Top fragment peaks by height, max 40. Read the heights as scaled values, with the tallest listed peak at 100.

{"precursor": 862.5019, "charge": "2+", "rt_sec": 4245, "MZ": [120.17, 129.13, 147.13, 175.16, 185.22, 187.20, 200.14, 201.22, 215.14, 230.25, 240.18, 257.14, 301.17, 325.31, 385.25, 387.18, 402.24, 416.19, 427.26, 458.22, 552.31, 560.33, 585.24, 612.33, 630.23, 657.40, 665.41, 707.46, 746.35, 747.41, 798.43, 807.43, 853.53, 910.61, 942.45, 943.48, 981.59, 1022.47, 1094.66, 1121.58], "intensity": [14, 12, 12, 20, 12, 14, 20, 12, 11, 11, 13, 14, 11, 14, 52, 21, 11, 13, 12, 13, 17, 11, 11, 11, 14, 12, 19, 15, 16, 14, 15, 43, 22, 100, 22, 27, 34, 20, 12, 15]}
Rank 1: ITQGDDLAPGVLK[+57.0215]IVK (very low, 30%)
Fragment assignments: 129.13 -> y1-H2O | 147.13 -> y1 | 187.20 -> a2 | 215.14 -> b2 | 325.31 -> b3-H2O | 612.33 -> b6-H2O | 630.23 -> b6 | 657.40 -> y5 | 853.53 -> precursor-H2O^2 | 910.61 -> y8 | 981.59 -> y9 | 1094.66 -> y10

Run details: The sample was sourced from Salmonella phage SPN3US. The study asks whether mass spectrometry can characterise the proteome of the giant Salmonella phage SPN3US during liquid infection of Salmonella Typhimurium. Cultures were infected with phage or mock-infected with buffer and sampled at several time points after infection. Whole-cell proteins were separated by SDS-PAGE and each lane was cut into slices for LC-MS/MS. Sample details: material: cells; medium: M9CA medium with glucose. Proteolysis was carried out with trypsin. Recorded on Orbitrap Fusion Lumos. Fragment tolerance: 0.5 m/z.